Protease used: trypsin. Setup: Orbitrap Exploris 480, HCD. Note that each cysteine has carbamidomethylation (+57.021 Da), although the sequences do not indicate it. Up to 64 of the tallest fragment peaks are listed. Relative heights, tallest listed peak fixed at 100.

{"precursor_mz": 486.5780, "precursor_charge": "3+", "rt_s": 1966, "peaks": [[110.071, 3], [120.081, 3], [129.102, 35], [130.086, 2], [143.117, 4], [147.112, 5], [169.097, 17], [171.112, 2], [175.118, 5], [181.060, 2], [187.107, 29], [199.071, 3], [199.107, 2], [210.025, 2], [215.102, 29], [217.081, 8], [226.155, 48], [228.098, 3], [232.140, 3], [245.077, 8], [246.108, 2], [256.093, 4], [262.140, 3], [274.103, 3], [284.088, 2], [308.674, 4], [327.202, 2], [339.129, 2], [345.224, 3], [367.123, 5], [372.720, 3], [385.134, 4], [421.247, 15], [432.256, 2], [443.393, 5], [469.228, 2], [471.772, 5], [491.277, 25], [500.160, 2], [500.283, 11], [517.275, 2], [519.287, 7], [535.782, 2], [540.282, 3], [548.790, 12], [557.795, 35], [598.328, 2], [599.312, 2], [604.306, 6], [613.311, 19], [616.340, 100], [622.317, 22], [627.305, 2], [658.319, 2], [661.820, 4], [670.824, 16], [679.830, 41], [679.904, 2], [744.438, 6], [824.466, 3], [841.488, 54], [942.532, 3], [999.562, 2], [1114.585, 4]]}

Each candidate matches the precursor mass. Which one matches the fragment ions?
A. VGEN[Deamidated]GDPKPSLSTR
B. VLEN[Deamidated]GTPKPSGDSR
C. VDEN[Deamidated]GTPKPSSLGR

Answer: C

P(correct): 0.99
Fragment assignments:
- 616.340: y_6
- 841.488: y_8
- 226.155: internal-PK
- 679.830: y_13 2+
- 557.795: y_11 2+
- 187.107: a_2
- 215.102: b_2
- 491.277: y_10-H2O 2+
- 622.317: y_12 2+
- 613.311: y_12-H2O 2+
- 670.824: y_13-H2O 2+
- 421.247: y_8 2+
- 548.790: y_11-H2O 2+
- 500.283: y_10 2+
- 245.077: internal-DE
- 217.081: internal-DE-CO
- 519.287: y_5
- 744.438: y_7
- 471.772: y_9 2+
- 175.118: y_1
- 143.117: internal-LG-CO
- 1114.585: y_11
- 308.674: y_6 2+
- 256.093: internal-N[Deamidated]GT-H2O
- 232.140: y_2
- 345.224: y_3
- 274.103: internal-N[Deamidated]GT
- 824.466: y_8-NH3
- 942.532: y_9
- 372.720: y_7 2+
- 171.112: internal-LG
- 598.328: y_6-H2O
- 432.256: y_4
- 599.312: y_6-NH3
- 199.107: internal-TP
- 999.562: y_10
- 327.202: internal-TPK